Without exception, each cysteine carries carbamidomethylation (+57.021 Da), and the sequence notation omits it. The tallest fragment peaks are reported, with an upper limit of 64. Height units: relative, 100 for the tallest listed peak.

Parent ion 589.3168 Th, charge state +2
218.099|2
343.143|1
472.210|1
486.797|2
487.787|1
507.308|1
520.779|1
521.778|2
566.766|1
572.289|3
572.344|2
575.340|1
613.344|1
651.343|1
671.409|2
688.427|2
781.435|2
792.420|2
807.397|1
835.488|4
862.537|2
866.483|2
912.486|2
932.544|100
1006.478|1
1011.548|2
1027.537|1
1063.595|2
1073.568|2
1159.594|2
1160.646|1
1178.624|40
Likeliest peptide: NMPFLK[+86.0368]VDK (75%); NMPFLKVDK[+86.0368] (15%)
Taxon: Mus musculus | Precursor neutral mass: 1176.619 Da
Interpreted peaks (best match): y7 932.544, y6 835.488, y5-NH3 671.409, y5 688.427, a2 218.099, y8 1063.595, int PFLK[+86.0368] 572.344, y4 575.340, b3 343.143, b4-H2O 472.210

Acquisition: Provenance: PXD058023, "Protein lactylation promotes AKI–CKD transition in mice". organism=Mus musculus. Enzyme used for proteolysis: trypsin. The measurements were made on timsTOF Pro. Charge deconvolution was applied to those fragments whose charge was readable.